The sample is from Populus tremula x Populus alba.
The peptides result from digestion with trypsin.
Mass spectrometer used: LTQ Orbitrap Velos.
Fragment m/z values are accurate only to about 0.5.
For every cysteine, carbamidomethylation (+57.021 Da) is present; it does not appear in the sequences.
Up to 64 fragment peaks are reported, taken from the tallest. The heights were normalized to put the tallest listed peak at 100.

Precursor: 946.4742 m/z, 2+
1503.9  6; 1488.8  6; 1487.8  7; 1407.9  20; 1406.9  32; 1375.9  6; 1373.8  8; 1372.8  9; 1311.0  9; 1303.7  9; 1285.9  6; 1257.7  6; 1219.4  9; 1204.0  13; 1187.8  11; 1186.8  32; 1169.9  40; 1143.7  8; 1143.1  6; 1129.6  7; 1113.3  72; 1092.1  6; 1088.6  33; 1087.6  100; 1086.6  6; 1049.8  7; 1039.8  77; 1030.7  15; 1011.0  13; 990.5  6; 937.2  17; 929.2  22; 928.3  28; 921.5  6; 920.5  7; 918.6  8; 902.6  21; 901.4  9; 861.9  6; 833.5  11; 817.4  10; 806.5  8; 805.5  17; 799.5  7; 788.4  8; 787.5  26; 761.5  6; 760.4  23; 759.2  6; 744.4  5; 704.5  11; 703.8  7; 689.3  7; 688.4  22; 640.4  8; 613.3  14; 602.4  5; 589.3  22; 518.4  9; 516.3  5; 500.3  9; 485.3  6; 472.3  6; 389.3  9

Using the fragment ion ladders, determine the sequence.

The 2+ precursor at m/z 946.4742 corresponds to a neutral mass of 1890.934 Da.

y ions read from the C-terminal end; the starting point is water plus a proton (19.018):
y 389.3: +370.3 = a gap, not read here
y 518.4: +129.1 = E
y 589.3: +70.9 = A
y 688.4: +99.1 = V
y 787.5: +99.1 = V
y 902.6: +115.1 = D
y 1030.7: +128.1 = K/Q
y 1087.6: +56.9 = G
y 1186.8: +99.2 = V
y 1257.7: +70.9 = A
y 1372.8: +115.1 = D
y 1487.8: +115.0 = D
MH+ exceeds the last y ion by 404.1, corresponding to a gap, not read here

b series (read from the N-terminus; start 1.007, a proton):
b 805.5: +804.5 = a gap, not read here
b 990.5: +185.0 = a gap, perhaps A + N, or G + K/Q
b 1303.7: +313.2 = a gap, not read here

Together the steps give [404.1 Da]DDAVG(K/Q)DVVAE[370.3 Da], with each open stretch written as its mass.

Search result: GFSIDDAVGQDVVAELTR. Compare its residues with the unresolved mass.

404.1: GFSI, 404.206 by calculation
370.3: LTR, 370.233 by calculation
The whole peptide comes to 1890.932 Da, against 1890.934 measured.

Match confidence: confident, 99%
Fragment assignments: 1087.6 is y(10); 1088.6 is y(10)+i; 1186.8 is y(11); 787.5 is y(7); 688.4 is y(6); 589.3 is y(5); 902.6 is y(8); 805.5 is b(8); 1030.7 is y(9); 1187.8 is y(11)+i; 389.3 is y(3); 518.4 is y(4); 500.3 is y(4)-18; 1303.7 is b(13); 1372.8 is y(13); 788.4 is y(7)+i; 806.5 is b(8)+i; 1373.8 is y(13)+i; 1487.8 is y(14); 1257.7 is y(12); 990.5 is b(10); 1488.8 is y(14)+i; 744.4 is y(14)^2